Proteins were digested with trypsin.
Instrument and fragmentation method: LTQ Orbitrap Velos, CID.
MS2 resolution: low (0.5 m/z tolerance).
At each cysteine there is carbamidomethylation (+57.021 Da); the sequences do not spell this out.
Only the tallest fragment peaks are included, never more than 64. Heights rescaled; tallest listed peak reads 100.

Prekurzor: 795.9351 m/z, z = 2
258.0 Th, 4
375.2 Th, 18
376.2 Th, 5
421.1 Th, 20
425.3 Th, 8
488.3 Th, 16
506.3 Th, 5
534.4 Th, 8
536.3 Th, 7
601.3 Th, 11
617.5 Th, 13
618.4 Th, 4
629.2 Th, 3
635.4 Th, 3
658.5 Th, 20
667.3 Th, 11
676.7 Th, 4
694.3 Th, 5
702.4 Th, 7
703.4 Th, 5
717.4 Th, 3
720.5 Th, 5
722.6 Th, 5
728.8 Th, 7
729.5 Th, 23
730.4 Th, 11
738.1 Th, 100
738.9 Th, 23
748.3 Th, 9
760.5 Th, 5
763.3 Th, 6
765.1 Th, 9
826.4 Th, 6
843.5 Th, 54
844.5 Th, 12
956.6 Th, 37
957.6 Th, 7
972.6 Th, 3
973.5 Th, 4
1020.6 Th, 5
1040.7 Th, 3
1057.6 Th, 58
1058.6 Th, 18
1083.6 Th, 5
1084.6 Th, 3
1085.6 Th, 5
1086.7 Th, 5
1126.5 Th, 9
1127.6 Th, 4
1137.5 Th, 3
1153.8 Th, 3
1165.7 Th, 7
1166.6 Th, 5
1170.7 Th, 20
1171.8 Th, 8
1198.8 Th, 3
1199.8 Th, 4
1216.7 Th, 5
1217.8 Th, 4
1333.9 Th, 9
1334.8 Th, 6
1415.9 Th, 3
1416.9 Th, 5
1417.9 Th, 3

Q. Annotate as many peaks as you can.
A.
- 375.2: y3
- 488.3: y4
- 601.3: y5
- 729.5: y6
- 843.5: y7
- 956.6: y8
- 1057.6: y9
- 1170.7: y10
- 1333.9: y11
- 667.3: y11²⁺
- 258.0: b2
- 421.1: b3
- 534.4: b4
- 635.4: b5
- 748.3: b6
- 1216.7: b10
- 1416.9: b12
- 826.4: y7-NH3
- 1040.7: y9-NH3
- 1153.8: y10-NH3
- 658.5: y11-H2O²⁺
- 617.5: b5-H2O
- 972.6: b8-H2O
- 973.5: b8-NH3
- 1085.6: b9-H2O
- 1086.7: b9-NH3
- 1198.8: b10-H2O
- 1199.8: b10-NH3
- 506.3: a4
- 720.5: a6
- 376.2: y3 iso1
- 618.4: b5-H2O iso1
- 957.6: y8 iso1
- 1058.6: y9 iso1
- 1171.8: y10 iso1
- 1217.8: b10 iso1
- 1334.8: y11 iso1
- 1417.9: b12 iso1

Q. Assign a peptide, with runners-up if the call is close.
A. WAYLTINQLLAER (prob. 99%)

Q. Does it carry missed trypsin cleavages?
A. None present.

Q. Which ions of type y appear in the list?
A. y3, y4, y5, y6, y7, y8, y9, y10 and y11.

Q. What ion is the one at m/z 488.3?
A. The peak at m/z 488.3 is the ion y4, which here means the last 4 residues (LAER), charge 1+.

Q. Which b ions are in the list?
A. b2, b3, b4, b5, b6, b10 and b12.